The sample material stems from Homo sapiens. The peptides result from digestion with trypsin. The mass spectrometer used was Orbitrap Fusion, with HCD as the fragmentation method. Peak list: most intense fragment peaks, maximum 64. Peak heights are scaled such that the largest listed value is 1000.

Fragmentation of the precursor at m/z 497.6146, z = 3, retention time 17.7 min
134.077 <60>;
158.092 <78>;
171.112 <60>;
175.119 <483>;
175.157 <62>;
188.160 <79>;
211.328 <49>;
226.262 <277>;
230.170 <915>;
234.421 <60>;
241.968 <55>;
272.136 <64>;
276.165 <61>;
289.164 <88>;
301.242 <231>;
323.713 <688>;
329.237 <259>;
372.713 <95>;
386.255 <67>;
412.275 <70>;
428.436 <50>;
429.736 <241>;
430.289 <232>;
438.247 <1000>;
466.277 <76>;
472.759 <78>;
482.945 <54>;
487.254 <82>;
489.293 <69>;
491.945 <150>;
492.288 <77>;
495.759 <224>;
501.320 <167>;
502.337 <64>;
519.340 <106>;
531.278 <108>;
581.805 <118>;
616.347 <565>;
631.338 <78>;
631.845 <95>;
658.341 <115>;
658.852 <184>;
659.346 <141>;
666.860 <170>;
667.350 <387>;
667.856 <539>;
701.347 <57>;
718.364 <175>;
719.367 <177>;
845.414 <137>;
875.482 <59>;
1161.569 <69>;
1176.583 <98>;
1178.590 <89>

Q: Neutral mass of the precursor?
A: A neutral mass of 1489.822 Da follows from (m/z − 1.00728) × 3.

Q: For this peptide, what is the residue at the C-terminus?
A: Arginine, R.

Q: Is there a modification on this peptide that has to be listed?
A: Yes, modified as follows: a TMT 6/10/11-plex tag on the N-terminus, deamidation on N4 and a TMT 6/10/11-plex tag on K7.

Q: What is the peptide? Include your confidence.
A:
1) [TMT6plex]-VTAN[Deamidated]NDK[TMT6plex]NR, probability 99%

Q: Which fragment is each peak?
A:
  158.092 y1-NH3
  175.119 y1
  230.170 whole tag
  272.136 y2-NH3
  289.164 y2
  301.242 a1
  323.713 y3²⁺
  329.237 b1
  372.713 y4-NH3²⁺
  412.275 b2-H2O
  429.736 y5-NH3²⁺
  430.289 b2
  438.247 y5²⁺
  487.254 y6-NH3²⁺
  491.945 prec-NH3³⁺
  495.759 y6²⁺
  501.320 b3
  531.278 y7²⁺
  581.805 y8²⁺
  616.347 b4
  658.852 b8²⁺
  845.414 b6
  875.482 y5

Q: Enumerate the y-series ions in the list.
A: y1, y2, y3, y5, y6, y7 and y8.

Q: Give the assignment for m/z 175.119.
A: It is y1 at m/z 175.119: the last residue (R), charge 1+.

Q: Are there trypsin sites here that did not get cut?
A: No cut occurred after K7, so the count is 1.

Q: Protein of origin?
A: Filamin-A (FLNA, P21333), residues 332 to 340.